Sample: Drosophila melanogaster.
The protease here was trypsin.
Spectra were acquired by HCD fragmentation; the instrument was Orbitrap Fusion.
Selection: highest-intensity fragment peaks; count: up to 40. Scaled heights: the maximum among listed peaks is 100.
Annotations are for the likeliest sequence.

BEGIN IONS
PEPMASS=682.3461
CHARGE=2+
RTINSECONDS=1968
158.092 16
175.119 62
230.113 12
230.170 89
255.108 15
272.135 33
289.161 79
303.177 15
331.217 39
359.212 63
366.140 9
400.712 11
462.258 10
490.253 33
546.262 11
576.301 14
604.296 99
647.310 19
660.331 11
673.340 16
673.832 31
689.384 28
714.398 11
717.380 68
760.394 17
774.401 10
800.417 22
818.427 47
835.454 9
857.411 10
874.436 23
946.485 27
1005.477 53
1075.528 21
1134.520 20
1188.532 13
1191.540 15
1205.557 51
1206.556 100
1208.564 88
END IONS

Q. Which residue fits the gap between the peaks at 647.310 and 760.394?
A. A gap of 113.084 fits leucine or isoleucine (L/I), residue mass 113.084.

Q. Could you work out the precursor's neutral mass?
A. (m/z − 1.00728) × 2 = 1362.678 Da.

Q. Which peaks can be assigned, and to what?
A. {"175.119": "y1 +R", "289.161": "y2 +N", "546.262": "y4 +QE", "647.310": "y5 +T", "760.394": "y6 +L", "874.436": "y7 +N", "1005.477": "y8 +M", "359.212": "b1 +(tmt)-E", "490.253": "b2 +M", "604.296": "b3 +N", "717.380": "b4 +L", "818.427": "b5 +T", "946.485": "b6 +Q", "1075.528": "b7 +E", "158.092": "y1-NH3", "272.135": "y2-NH3", "857.411": "y7-NH3", "800.417": "b5-H2O", "331.217": "a1", "462.258": "a2", "576.301": "a3", "689.384": "a4", "673.340": "precursor-H2O²⁺", "673.832": "precursor-NH3²⁺", "230.113": "internal-TQ", "230.170": "intact tag"}

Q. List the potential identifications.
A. (tmt)-EMNLTQENR, 0.99

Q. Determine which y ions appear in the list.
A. y1, y2, y4, y5, y6, y7 and y8.

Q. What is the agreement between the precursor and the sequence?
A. Error +0.9 ppm vs. calculated m/z 682.3455.

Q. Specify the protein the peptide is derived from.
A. small monomeric GTPase (Rap2l, O96692), residues 163 to 171.